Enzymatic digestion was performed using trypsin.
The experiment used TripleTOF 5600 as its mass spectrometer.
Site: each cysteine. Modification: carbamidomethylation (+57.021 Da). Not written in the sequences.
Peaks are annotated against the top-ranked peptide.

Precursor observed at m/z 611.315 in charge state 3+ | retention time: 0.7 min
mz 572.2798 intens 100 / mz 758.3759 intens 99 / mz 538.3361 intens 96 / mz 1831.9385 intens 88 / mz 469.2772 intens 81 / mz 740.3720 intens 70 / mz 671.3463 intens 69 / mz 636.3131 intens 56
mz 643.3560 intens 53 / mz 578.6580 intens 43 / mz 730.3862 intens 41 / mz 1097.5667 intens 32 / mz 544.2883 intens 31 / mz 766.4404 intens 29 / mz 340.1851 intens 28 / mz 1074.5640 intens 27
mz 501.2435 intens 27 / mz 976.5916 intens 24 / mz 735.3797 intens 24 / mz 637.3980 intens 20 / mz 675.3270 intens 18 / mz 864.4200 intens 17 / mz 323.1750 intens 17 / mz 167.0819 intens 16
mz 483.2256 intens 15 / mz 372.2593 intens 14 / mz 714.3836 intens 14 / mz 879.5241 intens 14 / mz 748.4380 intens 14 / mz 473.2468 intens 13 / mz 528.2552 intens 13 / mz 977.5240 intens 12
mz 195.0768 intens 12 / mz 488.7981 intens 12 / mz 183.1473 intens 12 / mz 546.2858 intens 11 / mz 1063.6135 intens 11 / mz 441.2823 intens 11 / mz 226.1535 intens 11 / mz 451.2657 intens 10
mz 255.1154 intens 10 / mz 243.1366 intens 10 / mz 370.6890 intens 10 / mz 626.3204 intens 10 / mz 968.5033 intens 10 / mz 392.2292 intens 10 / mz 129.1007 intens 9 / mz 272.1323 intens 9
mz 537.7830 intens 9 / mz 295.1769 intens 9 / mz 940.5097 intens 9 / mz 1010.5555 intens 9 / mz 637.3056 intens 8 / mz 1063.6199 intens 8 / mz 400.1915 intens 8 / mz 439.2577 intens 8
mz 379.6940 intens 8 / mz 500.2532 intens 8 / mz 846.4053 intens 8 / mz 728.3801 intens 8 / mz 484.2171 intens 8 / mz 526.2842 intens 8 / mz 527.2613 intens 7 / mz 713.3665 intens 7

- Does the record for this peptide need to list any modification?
  Yes. The peptide carries the following: phosphorylation on S13.

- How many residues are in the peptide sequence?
  The peptide has 16 residues.

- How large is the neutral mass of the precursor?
  1830.923 Da, from (m/z − 1.00728) × 3.

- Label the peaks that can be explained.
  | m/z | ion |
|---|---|
| 372.2593 | y3 |
| 636.3131 | y5 |
| 735.3797 | y6 |
| 864.4200 | y7 |
| 977.5240 | y8 |
| 1074.5640 | y9 |
| 537.7830 | y9^2+ |
| 272.1323 | b2 |
| 400.1915 | b3 |
| 501.2435 | b4 |
| 572.2798 | b5 |
| 671.3463 | b6 |
| 758.3759 | b7 |
| 379.6940 | b7^2+ |
| 968.5033 | b9 |
| 1097.5667 | b10 |
| 129.1007 | y1-H2O |
| 441.2823 | y4-H3PO4 |
| 538.3361 | y5-H3PO4 |
| 637.3980 | y6-H3PO4 |
| 766.4404 | y7-H3PO4 |
| 846.4053 | y7-H2O |
| 879.5241 | y8-H3PO4 |
| 976.5916 | y9-H3PO4 |
| 488.7981 | y9-H3PO4^2+ |
| 1063.6135 | y10-H3PO4 |
| 483.2256 | b4-H2O |
| 484.2171 | b4-NH3 |
| 740.3720 | b7-H2O |
| 370.6890 | b7-H2O^2+ |
| 730.3862 | b14-H3PO4^2+ |
| 473.2468 | a4 |
| 643.3560 | a6 |
| 578.6580 | parent-H3PO4^3+ |
| 1831.9385 | parent |
| 226.1535 | int PK |
| 340.1851 | int PLE |
| 439.2577 | int PLEV |

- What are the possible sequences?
  RDQTAVSPLEVPS[+79.9663]PKK
ID confidence: 99%